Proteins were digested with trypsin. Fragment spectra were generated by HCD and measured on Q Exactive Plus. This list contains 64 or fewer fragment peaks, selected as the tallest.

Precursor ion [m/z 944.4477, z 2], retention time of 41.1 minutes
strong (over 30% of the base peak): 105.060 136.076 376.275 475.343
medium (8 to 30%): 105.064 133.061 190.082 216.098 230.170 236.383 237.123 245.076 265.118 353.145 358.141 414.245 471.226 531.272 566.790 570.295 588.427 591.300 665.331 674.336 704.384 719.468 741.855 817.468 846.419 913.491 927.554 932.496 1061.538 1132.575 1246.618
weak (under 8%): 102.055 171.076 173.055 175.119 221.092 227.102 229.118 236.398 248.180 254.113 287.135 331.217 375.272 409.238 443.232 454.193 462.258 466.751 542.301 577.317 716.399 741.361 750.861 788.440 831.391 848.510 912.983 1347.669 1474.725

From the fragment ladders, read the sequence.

The 2+ precursor at m/z 944.4477 corresponds to a neutral mass of 1886.881 Da.

y ladder, starting at 19.018 for water plus a proton, read from the C-terminus:
y1 133.061: +114.043 = N
y2 190.082: +57.021 = G
y3 353.145: +163.063 = Y
y4 454.193: +101.048 = T
Delta mass, final y ion to intact peptide (MH+): 1433.70 = a gap, left open

b series, N-terminal end first, starting from the mass of a proton (1.007):
b1 331.217: +330.210 = T with the terminal +229.16
b2 462.258: +131.041 = M
b3 591.300: +129.042 = E
b4 704.384: +113.084 = L/I
b5 817.468: +113.084 = L/I
b6 932.496: +115.028 = D
b7 1061.538: +129.042 = E
b8 1132.575: +71.037 = A
b9 1246.618: +114.043 = N
b10 1347.669: +101.051 = T

From b 1347.669, y 454.193 and the neutral mass: 87.03 = S

The matched peptide is (tmt)-TMELLDEANTSTYGN, calculated mass 1886.877 Da. The mass differences alone cannot distinguish L from I.

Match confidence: 99%
Ion assignments:
immonium E	102.055
y1	133.061
immonium Y	136.076
y2-NH3	173.055
y2	190.082
tag ion	230.170
internal ANT	287.135
b1	331.217
y3	353.145
y4	454.193
b2	462.258
b3	591.300
b4	704.384
b5	817.468
b6	932.496
b7	1061.538
b8	1132.575
b9	1246.618
b10	1347.669